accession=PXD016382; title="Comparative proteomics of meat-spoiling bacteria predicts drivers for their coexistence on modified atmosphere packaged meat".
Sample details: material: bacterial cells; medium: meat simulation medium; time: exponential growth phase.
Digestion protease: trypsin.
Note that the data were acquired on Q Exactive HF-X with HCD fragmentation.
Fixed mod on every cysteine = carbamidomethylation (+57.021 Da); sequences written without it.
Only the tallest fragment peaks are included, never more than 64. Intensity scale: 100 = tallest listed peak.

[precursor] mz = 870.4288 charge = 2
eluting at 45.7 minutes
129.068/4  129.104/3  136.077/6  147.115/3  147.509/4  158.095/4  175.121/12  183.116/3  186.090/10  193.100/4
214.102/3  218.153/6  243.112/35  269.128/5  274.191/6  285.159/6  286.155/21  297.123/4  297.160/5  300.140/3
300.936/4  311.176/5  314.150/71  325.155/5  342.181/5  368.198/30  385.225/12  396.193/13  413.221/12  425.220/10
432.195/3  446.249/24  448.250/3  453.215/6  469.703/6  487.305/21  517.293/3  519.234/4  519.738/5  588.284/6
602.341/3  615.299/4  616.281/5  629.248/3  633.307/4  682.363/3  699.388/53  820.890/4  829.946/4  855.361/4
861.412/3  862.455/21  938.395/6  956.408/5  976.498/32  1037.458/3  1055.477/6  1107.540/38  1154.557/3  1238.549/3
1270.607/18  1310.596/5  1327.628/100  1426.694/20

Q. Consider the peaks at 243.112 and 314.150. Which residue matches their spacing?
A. The step is 71.038; alanine (A) has residue mass 71.037 and matches it.

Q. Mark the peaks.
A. 175.12 [y1 +R] | 274.19 [y2 +V] | 487.31 [y4 +NV] | 699.39 [y6 +PD] | 862.46 [y7 +Y] | 976.50 [y8 +N] | 1107.54 [y9 +M] | 1270.61 [y10 +Y] | 1327.63 [y11 +G] | 1426.69 [y12 +V] | 129.07 [b2 +GA] | 243.11 [b3 +N] | 314.15 [b4 +A] | 413.22 [b5 +V] | 633.31 [b7 +GY] | 158.10 [y1-NH3] | 682.36 [y6-NH3] | 1310.60 [y11-NH3] | 297.12 [b4-NH3] | 396.19 [b5-NH3] | 453.22 [b6-NH3] | 615.30 [b7-H2O] | 616.28 [b7-NH3] | 286.16 [a4] | 385.23 [a5] | 861.41 [parent-H2O^2] | 186.09 [AN internal] | 285.16 [NAV internal] | 342.18 [NAVG internal] | 136.08 [immonium Y]

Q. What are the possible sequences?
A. GANAVGYMNYPDNVVR [firm, 99%]

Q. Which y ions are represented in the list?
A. y1, y2, y4, y6, y7, y8, y9, y10, y11 and y12.

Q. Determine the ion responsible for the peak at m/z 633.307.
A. m/z 633.307 is due to b7, that is, the first 7 residues (GANAVGY), charge 1+.

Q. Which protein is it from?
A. Pyruvate carboxylase (CNY62_02285, A0A1D2LTM3, Brochothrix thermosphacta), residues 614 to 629 (other genes whose proteins hold it: 1).

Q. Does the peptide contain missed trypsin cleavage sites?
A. Zero missed sites.